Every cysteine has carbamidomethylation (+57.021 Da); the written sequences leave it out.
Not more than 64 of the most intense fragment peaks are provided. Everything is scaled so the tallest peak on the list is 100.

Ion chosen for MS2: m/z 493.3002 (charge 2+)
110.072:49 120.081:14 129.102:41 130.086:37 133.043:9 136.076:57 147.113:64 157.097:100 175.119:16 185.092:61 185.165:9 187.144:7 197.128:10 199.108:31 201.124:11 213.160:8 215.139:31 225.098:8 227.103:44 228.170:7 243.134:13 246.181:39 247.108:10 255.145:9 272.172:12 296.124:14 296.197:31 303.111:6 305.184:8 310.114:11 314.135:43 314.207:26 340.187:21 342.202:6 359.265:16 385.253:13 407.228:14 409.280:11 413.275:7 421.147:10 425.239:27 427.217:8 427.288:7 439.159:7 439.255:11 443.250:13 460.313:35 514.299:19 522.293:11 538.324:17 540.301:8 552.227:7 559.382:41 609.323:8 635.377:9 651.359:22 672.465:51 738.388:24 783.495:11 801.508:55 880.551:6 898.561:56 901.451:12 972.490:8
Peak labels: 129.102 -> y1-H2O, 130.086 -> y1-NH3, 147.113 -> y1, 157.097 -> a2, 185.092 -> b2, 185.165 -> int. IV-CO, 187.144 -> int. TI-CO, 197.128 -> int. TI-H2O, 199.108 -> int. PE-CO, 201.124 -> int. VT, 213.160 -> int. IV, 215.139 -> int. TI, 227.103 -> int. PE, 228.170 -> y2-H2O, 243.134 -> int. EI, 246.181 -> y2, 296.124 -> b3-H2O, 296.197 -> int. IVT-H2O, 314.135 -> b3, 314.207 -> int. IVT, 340.187 -> int. PEI, 342.202 -> int. EIV, 359.265 -> y3, 413.275 -> int. VTIV, 427.217 -> b4, 427.288 -> int. IVTI, 439.255 -> int. PEIV, 443.250 -> int. EIVT, 460.313 -> y4, 540.301 -> int. PEIVT, 559.382 -> y5, 609.323 -> b6-H2O, 672.465 -> y6, 783.495 -> y7-H2O, 801.508 -> y7, 880.551 -> y8-H2O, 898.561 -> y8
Match: SPEIVTIVK (high, 99%)
Modified residues: none
Formula: C45H80N10O14
Cleavages seen: 8 of 8
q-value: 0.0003

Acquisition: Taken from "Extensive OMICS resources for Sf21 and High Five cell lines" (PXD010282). The study covers Spodoptera frugiperda and Trichoplusia ni. Experimental condition: strain: Sf21; material: cells; extract: tryptic peptides, high pH reversed-phase prefractionated; method: MaxQuant Andromeda peak list, HCD FTMS. The peptides come from proteins digested with trypsin. The software merged each recognised isotope cluster into one peak at charge 1.